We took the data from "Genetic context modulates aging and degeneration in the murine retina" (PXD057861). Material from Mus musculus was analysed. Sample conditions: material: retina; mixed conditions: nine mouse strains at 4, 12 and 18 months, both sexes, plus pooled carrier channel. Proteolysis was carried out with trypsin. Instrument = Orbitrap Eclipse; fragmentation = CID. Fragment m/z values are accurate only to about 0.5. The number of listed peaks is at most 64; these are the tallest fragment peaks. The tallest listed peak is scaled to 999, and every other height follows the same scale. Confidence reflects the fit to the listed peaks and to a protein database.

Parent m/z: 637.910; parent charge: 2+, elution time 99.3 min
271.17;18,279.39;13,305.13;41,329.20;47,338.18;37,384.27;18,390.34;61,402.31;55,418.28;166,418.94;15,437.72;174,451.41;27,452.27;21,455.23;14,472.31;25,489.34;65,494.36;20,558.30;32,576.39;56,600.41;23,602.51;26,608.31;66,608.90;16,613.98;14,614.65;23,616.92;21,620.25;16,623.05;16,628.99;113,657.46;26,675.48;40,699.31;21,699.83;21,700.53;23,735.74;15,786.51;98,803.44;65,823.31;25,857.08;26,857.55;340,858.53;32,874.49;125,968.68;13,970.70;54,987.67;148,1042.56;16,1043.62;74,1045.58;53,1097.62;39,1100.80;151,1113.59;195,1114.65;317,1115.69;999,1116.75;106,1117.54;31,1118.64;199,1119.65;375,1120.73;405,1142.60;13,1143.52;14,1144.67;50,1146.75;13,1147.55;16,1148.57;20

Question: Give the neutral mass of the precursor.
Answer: In daltons, 1273.805, from (m/z − 1.00728) × 2.

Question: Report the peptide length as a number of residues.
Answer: The peptide has 9 residues.

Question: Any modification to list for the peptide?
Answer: Yes, list a TMTpro tag on the N-terminus.

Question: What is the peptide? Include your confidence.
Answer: [TMTpro]-LASVQALLR
Match probability: 0.99

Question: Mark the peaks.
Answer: 857.55 = y8, 418.28 = b1, 1100.80 = b8, 987.67 = b7, 874.49 = b6, 628.99 = precursor-H2O++, 786.51 = y7, 803.44 = b5, 489.34 = b2, 390.34 = a1, 576.39 = b3, 970.70 = b7-NH3, 675.48 = b4, 858.53 = y8 13C, 558.30 = b3-H2O, 657.46 = b4-H2O, 472.31 = y4, 600.41 = y5

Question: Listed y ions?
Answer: y4, y5, y7 and y8.

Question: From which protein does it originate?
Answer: Spectrin alpha chain, non-erythrocytic 1 (Sptan1, P16546), residues 287 to 295.

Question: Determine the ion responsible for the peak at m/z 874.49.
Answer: m/z 874.49 corresponds to b6, i.e. the first 6 residues (LASVQA), charge 1+.